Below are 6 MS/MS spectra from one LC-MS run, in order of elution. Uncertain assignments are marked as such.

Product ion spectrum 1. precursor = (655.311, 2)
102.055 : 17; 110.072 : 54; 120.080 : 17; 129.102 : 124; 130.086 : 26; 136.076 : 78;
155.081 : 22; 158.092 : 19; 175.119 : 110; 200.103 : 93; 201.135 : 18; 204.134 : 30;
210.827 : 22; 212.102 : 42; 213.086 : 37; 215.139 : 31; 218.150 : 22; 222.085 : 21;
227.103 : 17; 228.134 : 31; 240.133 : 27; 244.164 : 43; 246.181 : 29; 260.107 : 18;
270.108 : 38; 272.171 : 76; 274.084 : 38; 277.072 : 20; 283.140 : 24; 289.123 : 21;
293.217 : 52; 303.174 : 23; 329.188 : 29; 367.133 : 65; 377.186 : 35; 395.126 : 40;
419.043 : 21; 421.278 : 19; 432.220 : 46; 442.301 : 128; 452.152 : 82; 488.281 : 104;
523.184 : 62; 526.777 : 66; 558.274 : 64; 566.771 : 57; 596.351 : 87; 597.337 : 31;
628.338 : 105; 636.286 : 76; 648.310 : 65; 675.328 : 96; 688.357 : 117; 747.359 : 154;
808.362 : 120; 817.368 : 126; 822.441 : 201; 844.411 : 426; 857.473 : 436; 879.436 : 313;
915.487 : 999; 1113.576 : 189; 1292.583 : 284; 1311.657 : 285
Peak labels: 175.119 (y1 +R), 488.281 (y4 +EAL), 688.357 (y6 +AE), 915.487 (y9 +GAV), 526.777 (y10²⁺ +H), 395.126 (b3 +(fo)-DNH), 452.152 (b4 +G), 523.184 (b5 +A), 158.092 (y1-NH3), 367.133 (a3), 228.134 (internal-GAV), 102.055 (E immonium), 110.072 (H immonium)
Assignment: (fo)-DNHGAVAEEALR (confidence 0.65)

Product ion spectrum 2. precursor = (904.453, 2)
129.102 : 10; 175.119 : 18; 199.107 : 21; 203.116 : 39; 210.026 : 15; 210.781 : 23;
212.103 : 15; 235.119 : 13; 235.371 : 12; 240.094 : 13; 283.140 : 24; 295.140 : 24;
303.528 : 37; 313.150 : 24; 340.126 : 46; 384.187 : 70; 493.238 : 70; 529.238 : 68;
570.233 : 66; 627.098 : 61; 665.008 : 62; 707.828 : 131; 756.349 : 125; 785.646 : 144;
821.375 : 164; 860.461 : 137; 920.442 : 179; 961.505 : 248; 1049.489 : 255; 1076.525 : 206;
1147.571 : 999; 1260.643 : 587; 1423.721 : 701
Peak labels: 175.119 (y1 +R), 860.461 (y8), 961.505 (y9 +T), 1076.525 (y10 +D), 1147.571 (y11 +A), 1260.643 (y12 +I), 1423.721 (y13 +Y), 199.107 (b2 +TP), 313.150 (b3 +N), 384.187 (b4 +A), 295.140 (b3-H2O), 529.238 (b5-H2O), 212.103 (internal-PN), 283.140 (internal-PNA)
Assignment: TPNAYIADTTTANAQVR at M+1 (confidence 0.99)

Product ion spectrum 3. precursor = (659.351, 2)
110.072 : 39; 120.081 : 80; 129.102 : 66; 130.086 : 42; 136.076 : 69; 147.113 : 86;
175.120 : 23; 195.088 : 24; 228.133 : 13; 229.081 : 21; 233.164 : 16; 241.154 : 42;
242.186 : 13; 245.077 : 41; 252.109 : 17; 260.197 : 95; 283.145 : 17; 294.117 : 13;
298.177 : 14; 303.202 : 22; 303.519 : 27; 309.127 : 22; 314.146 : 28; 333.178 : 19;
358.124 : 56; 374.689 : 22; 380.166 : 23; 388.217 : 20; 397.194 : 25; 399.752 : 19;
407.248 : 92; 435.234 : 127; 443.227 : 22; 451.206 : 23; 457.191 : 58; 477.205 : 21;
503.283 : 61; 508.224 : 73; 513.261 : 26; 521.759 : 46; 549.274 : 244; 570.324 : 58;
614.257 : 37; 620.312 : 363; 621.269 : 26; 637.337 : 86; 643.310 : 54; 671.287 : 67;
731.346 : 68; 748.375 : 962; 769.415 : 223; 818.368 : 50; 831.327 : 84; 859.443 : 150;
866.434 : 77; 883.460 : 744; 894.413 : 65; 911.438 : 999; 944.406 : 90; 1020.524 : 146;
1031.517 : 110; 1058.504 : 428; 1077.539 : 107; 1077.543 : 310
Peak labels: 147.113 (y1 +K), 260.197 (y2 +L), 570.324 (y4 +YF), 769.415 (y6 +AQ), 883.460 (y7 +N), 1020.524 (y8 +H), 1077.543 (y9 +G), 241.154 (b2 +(fo)-IV), 298.177 (b3 +G), 435.234 (b4 +H), 549.274 (b5 +N), 620.312 (b6 +A), 748.375 (b7 +Q), 374.689 (b7²⁺), 911.438 (b8 +Y), 1058.504 (b9 +F), 129.102 (y1-H2O), 130.086 (y1-NH3), 242.186 (y2-H2O), 866.434 (y7-NH3), 731.346 (b7-NH3), 894.413 (b8-NH3), 195.088 (internal-GH), 252.109 (internal-HN), 314.146 (internal-NAQ), 380.166 (internal-GHNA), 451.206 (internal-HNAQ), 477.205 (internal-NAQY), 110.072 (H immonium), 120.081 (F immonium), 136.076 (Y immonium)
Assignment: (fo)-IVGHNAQYFLK (confidence 0.90)

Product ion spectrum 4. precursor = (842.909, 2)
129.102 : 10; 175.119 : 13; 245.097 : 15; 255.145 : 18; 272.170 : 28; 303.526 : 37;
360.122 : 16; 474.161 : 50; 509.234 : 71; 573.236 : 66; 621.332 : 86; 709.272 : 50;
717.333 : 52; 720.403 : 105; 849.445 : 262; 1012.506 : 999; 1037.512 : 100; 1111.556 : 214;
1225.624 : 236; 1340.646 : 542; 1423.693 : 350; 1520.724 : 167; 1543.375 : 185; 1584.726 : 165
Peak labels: 175.119 (y1 +R), 272.170 (y2 +P), 621.332 (y5 +FTT), 720.403 (y6 +V), 849.445 (y7 +E), 1012.506 (y8 +Y), 1225.624 (y10 +NV), 1340.646 (y11 +D), 1584.726 (y13 +PM(ox)), 573.236 (b5), 255.145 (y2-NH3), 509.234 (b5-CH4SO), 245.097 (internal-PM(ox)), 360.122 (internal-PM(ox)D), 474.161 (internal-PM(ox)DN)
Assignment: VPM(ox)DNVYEVFTTPR at M+1 (confidence 0.99)

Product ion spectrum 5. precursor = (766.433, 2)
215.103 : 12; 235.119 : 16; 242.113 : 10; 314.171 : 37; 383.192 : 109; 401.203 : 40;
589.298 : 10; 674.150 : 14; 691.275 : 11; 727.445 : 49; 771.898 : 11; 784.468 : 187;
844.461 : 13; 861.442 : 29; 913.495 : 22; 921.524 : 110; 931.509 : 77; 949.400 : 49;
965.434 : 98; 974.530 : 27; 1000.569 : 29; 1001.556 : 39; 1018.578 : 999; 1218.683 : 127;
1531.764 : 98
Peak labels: 727.445 (y7), 784.468 (y8 +G), 921.524 (y9 +H), 1018.578 (y10 +P), 1218.683 (y12 +SI), 215.103 (b2 +(fo)-SV), 314.171 (b3 +V), 401.203 (b4 +S), 1000.569 (y10-H2O), 1001.556 (y10-NH3), 383.192 (b4-H2O), 235.119 (internal-PH), 242.113 (internal-GPS)
Assignment: (fo)-SVVSIPHGPSIIAAR (confidence 0.85)

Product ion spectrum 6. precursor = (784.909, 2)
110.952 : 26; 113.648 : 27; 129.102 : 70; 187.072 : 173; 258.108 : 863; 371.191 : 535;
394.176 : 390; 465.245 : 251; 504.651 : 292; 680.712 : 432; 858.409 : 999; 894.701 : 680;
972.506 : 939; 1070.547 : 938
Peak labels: 394.176 (y3 +C(cam)SK), 858.409 (y7), 1070.547 (y9 +VL), 187.072 (b2 +(fo)-SA), 258.108 (b3 +A), 371.191 (b4 +L), 129.102 (y1-H2O), 465.245 (internal-VLHD)
Assignment: (fo)-SAALQVLHDVIC(cam)SK (confidence 0.35)

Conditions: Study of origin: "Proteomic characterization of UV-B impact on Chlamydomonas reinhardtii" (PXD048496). organism=Chlamydomonas reinhardtii. Cells disrupted with glass beads; membrane-enriched pellet solubilized in SDS/Laemmli, stacked in NuPAGE gel, in-gel trypsin digestion; nanoLC-MS/MS on a C18 column with 120-min gradient, Q Exactive HF, label-free. Conditions of this sample: material: cells, membrane-enriched pellet; treatment: control (UV-B blocked); time: 16 h; medium: High Salt Medium. Proteins were proteolysed with trypsin. Source instrument: Q Exactive HF.